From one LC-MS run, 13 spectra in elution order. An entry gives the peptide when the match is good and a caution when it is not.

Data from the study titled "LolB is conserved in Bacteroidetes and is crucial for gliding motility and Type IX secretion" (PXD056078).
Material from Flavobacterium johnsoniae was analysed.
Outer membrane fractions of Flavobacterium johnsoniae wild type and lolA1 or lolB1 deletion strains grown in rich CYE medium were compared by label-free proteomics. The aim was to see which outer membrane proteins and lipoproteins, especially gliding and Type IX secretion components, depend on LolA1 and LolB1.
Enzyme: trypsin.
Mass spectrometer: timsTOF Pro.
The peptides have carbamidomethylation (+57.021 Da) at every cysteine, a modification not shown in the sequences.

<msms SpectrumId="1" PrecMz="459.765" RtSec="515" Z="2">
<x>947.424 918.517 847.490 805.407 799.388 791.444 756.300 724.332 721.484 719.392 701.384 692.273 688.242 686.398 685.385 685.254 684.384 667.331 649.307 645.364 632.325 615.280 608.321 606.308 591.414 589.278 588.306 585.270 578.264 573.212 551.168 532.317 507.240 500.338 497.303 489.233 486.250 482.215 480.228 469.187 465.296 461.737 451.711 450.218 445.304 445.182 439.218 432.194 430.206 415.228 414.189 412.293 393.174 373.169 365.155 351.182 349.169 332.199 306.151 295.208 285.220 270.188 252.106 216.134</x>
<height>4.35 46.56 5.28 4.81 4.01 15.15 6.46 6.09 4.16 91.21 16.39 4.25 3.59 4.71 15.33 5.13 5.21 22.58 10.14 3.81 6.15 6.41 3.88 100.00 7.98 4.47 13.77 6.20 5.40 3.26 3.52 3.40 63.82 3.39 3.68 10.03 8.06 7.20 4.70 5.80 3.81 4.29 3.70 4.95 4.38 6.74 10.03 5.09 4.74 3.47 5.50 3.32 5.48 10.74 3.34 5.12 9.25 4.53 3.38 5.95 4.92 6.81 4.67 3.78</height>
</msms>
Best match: AKLVGTDSK
Match probability: 99%
Monoisotopic mass: 917.5182 Da | Intensity explained: 51% | Order taken from the database: S8-K9
Assigned peaks:
mz,ion
216.134,y2-H2O
295.208,b3-H2O
349.169,y3
373.169,internal-VGTD
412.293,b4
450.218,y4
489.233,y5-H2O
507.240,y5
589.278,y6-NH3
606.308,y6
685.385,b7
701.384,y7-H2O
719.392,y7
847.490,y8

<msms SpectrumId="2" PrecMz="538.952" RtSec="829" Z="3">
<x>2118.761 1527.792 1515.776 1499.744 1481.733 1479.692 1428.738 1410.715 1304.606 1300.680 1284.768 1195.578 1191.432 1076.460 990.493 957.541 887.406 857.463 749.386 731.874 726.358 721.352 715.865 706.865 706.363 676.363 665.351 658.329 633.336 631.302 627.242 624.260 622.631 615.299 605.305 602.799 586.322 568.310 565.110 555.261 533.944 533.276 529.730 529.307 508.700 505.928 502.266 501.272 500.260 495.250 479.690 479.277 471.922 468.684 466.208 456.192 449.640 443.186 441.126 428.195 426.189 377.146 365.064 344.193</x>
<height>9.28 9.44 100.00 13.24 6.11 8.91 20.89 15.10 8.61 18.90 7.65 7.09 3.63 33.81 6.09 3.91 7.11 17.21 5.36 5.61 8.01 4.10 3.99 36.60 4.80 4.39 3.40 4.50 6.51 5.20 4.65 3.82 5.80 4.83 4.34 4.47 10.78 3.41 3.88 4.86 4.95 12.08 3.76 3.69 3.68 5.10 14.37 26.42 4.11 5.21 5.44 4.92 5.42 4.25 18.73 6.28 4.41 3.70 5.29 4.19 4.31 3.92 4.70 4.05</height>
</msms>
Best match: VSQENTVVKEPQEK
Match probability: 99%
Monoisotopic mass: 1613.8261 Da | Intensity explained: 41% | Order taken from the database: T6-V7, V8-E10, P11-K14
Assigned peaks:
mz,ion
501.272,y4
505.928,y13^3
529.307,y9^2
533.276,parent-NH3^3
586.322,y10^2
706.363,y12-NH3^2
726.358,b13-NH3^2
749.386,y13-H2O^2
857.463,y7
1300.680,y11
1410.715,y12-H2O
1428.738,y12
1515.776,y13

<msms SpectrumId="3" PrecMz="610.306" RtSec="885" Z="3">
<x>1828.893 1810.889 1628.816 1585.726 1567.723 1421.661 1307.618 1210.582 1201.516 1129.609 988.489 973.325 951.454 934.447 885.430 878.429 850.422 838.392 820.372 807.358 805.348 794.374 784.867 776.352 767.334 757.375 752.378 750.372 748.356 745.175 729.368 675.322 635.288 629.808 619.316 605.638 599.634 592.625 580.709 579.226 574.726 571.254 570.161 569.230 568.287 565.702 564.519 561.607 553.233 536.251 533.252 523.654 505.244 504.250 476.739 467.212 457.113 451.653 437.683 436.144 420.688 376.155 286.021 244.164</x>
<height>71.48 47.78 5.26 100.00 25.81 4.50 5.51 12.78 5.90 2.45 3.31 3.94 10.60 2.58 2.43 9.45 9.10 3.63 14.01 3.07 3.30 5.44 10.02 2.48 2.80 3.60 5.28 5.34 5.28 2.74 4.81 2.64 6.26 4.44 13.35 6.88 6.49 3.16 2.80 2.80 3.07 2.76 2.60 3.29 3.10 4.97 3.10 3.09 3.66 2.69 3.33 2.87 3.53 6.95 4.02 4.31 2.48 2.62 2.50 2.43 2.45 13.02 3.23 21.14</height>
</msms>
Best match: EAEKENHLMKPYDPK
Match probability: 90%
Monoisotopic mass: 1827.8825 Da | Intensity explained: 45% | Order taken from the database: K4-L8, M9-K10, Y12-D13, P14-K15
Assigned peaks:
mz,ion
244.164,y2
504.250,y4-H2O
619.316,y5
750.372,y12^2
784.867,b13-NH3^2
820.372,b7-H2O
850.422,y14^2
878.429,y7
951.454,b8
1210.582,b10
1307.618,b11
1567.723,b13-H2O
1585.726,b13
1628.816,y13

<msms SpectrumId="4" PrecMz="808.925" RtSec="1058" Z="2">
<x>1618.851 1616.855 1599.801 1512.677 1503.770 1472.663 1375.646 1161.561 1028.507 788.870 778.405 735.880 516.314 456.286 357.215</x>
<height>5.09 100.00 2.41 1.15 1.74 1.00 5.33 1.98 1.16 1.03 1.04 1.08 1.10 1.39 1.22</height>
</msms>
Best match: LKDVNGDGKVDLTDK
Match probability: 90%
Monoisotopic mass: 1615.8417 Da | Intensity explained: 89% | Order taken from the database: N5-D14
Assigned peaks:
mz,ion
357.215,b3
456.286,b4
735.880,b14^2
1161.561,y11
1375.646,y13
1503.770,y14
1616.855,parent

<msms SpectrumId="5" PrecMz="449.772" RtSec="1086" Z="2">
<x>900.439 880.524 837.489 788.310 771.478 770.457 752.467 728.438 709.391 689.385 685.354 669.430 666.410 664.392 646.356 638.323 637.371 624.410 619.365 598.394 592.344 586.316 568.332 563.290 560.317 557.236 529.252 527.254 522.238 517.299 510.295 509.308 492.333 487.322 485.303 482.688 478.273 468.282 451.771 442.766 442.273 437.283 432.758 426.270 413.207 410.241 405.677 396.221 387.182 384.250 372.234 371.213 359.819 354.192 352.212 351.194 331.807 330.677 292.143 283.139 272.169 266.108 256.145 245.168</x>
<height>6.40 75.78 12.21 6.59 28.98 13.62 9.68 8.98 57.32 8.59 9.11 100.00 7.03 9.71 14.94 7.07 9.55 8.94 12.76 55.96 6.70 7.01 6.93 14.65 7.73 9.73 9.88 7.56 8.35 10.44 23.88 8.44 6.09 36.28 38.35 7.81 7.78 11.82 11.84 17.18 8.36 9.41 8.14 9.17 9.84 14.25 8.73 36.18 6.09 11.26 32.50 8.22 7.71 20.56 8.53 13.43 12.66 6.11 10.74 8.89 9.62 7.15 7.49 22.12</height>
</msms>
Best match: QTAIIQPK
Match probability: 90%
Monoisotopic mass: 897.5284 Da | Intensity explained: 31% | Order taken from the database: Q1-T2, I5-K8
Assigned peaks:
mz,ion
283.139,b3-H2O
396.221,b4-H2O
426.270,internal-AIIQ
468.282,y4-NH3
485.303,y4
509.308,b5-H2O
510.295,b5-NH3
598.394,y5
637.371,b6-H2O
669.430,y6
752.467,y7-H2O

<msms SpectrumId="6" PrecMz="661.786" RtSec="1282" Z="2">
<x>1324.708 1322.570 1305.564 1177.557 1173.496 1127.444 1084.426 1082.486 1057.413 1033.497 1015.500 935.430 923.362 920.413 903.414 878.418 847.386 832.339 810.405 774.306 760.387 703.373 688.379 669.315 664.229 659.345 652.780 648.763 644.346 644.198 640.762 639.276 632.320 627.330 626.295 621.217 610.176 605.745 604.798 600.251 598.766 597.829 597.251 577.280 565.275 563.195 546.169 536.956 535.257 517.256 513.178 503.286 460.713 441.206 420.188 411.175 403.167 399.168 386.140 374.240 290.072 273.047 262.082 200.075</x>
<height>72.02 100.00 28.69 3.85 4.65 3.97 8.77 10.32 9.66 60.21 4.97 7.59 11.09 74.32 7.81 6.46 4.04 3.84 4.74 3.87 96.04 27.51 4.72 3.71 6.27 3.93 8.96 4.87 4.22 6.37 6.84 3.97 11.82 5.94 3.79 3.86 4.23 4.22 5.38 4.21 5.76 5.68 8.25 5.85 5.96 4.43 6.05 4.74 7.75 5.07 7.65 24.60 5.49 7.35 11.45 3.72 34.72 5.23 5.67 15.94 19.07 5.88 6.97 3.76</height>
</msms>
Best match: CELCGAEENLK
Match probability: 99%
Monoisotopic mass: 1321.5642 Da | Intensity explained: 55% | Order taken from the database: C1-E2, N9-K11
Assigned peaks:
mz,ion
262.082,a2
374.240,y3
403.167,b3
460.713,y8^2
503.286,y4
517.256,y9^2
563.195,b4
632.320,y5
652.780,parent-H2O^2
703.373,y6
760.387,y7
920.413,y8
1015.500,y9-H2O
1033.497,y9
1322.570,parent

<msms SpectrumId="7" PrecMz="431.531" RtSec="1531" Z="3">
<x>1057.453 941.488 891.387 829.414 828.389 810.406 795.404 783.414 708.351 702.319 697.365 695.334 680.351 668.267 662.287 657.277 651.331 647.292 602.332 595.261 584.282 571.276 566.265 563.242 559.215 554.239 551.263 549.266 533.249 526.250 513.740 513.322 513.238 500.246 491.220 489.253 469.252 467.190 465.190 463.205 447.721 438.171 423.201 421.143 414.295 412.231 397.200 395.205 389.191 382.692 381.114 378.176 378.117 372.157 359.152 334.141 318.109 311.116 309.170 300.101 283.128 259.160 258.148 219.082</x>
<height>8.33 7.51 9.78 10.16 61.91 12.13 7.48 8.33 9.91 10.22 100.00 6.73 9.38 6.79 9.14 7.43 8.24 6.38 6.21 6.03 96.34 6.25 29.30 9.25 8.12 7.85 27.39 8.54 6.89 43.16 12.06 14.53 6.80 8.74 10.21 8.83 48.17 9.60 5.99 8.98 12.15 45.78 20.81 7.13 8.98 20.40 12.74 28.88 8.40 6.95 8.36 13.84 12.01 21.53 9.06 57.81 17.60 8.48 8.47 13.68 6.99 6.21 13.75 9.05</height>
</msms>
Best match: FADMMIDGHQK
Match probability: 99%
Monoisotopic mass: 1291.5689 Da | Intensity explained: 45% | Order taken from the database: F1-D3, H9-K11
Assigned peaks:
mz,ion
258.148,y2-NH3
334.141,b3
378.117,internal-DMM
395.205,y3-NH3
412.231,y3
423.201,internal-IDGH
438.171,internal-DGHQ
469.252,y4
566.265,y5-H2O
584.282,y5
697.365,y6
1057.453,y9-NH3

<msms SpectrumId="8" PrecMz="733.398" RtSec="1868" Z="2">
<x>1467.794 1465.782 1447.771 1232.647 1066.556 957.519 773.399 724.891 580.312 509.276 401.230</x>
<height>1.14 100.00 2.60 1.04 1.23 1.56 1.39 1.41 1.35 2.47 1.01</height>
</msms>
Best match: RMIPSTSIAAGFSK
Match probability: 85%
Runners-up: other (prob. 15%)
Monoisotopic mass: 1464.7759 Da | Intensity explained: 96% | Order taken from the database: R1-I3, P4-S7, A10-F12, S13-K14
Assigned peaks:
mz,ion
401.230,b3
509.276,y5
580.312,y6
724.891,parent-NH3^2
773.399,b7
957.519,b9
1232.647,b12
1465.782,parent

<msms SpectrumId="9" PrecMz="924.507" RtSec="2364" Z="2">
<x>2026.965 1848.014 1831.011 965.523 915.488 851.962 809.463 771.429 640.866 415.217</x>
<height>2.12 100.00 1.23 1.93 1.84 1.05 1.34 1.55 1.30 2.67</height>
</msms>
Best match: TEIALKDLPQAVSYATK
Match probability: 60%
Runners-up: other (prob. 40%)
Assigned peaks:
mz,ion
415.217,b4
771.429,b7
809.463,y15^2
915.488,parent-H2O^2
1848.014,parent

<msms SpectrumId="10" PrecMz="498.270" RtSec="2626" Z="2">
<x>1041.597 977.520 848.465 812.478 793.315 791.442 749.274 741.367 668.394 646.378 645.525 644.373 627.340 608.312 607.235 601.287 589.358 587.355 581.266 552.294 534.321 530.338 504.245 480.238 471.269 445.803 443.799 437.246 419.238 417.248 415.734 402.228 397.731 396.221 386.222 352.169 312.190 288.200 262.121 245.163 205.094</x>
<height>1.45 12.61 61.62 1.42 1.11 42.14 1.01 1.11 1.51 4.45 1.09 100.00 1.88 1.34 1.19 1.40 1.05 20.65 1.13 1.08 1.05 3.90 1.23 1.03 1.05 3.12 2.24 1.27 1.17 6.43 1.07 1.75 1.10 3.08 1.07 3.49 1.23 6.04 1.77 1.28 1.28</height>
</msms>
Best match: FGFKNINR
Match probability: 55%
Runners-up: other (prob. 45%)
Assigned peaks:
mz,ion
205.094,b2
396.221,y6^2
627.340,y5-NH3
644.373,y5
791.442,y6
848.465,y7

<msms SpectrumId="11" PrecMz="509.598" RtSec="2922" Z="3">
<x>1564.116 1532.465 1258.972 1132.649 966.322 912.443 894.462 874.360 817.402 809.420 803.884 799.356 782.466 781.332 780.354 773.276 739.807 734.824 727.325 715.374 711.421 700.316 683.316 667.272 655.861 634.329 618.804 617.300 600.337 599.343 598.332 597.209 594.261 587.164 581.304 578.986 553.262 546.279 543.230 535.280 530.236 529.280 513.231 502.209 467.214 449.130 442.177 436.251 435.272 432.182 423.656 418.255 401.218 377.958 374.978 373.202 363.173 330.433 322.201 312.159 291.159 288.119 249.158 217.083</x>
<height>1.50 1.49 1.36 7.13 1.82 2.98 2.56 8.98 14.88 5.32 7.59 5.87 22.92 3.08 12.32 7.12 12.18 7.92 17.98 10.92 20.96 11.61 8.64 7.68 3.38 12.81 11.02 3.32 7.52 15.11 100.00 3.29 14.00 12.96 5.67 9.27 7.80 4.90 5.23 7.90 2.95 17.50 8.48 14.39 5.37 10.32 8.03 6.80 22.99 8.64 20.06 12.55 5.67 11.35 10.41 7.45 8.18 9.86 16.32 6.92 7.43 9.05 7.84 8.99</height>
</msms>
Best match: TNALESEAIYIFR
Match probability: 90%
Monoisotopic mass: 1525.7777 Da | Intensity explained: 32% | Order taken from the database: T1-E7, I11-R13
Assigned peaks:
mz,ion
288.119,internal-SEA
291.159,y4-NH3^2
435.272,y3
581.304,y4-NH3
598.332,y4
711.421,y5
727.325,b7-H2O
782.466,y6
799.356,b8-NH3
894.462,y7-NH3
912.443,b9-NH3

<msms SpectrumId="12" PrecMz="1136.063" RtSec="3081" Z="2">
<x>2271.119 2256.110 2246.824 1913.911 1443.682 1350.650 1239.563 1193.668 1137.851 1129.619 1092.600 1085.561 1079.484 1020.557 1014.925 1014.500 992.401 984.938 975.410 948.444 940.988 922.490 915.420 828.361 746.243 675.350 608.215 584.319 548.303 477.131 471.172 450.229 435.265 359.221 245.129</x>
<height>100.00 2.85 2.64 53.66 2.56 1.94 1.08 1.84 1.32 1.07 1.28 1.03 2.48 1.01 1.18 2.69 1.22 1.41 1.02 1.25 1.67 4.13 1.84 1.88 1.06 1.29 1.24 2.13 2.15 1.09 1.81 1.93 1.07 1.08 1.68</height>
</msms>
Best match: LMIPEEDSYGTLGGFIVNSTK
Match probability: 90%
Monoisotopic mass: 2270.1141 Da | Intensity explained: 81% | Order taken from the database: L1-M2, P4-E5, E6-S8, G10-L12, G13-I16, V17-K21
Assigned peaks:
mz,ion
245.129,b2
471.172,internal-PEED
548.303,y5
584.319,b5
915.420,b8
922.490,y9
948.444,y18-H2O^2
1193.668,y12
1913.911,y18
2271.119,parent

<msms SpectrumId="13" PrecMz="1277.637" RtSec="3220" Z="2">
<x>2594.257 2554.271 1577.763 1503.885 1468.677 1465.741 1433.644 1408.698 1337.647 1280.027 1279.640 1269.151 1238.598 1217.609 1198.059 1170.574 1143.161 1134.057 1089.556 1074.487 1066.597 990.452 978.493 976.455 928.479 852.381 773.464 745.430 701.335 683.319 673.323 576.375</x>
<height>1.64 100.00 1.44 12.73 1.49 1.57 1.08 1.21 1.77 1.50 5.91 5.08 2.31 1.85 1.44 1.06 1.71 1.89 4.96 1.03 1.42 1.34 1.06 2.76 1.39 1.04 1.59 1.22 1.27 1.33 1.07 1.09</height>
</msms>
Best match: ETLEDIQFIGAVGGFSNSDVLGSAK
Match probability: 90%
Monoisotopic mass: 2553.2599 Da | Intensity explained: 72% | Order taken from the database: E1-I6, Q7-F8, G13-F15, S16-K25
Assigned peaks:
mz,ion
683.319,b6-H2O
701.335,b6
976.455,b8
1089.556,b9
1217.609,b11
1238.598,y13
1337.647,y14
1408.698,y15
1465.741,y16
1577.763,b15
2554.271,parent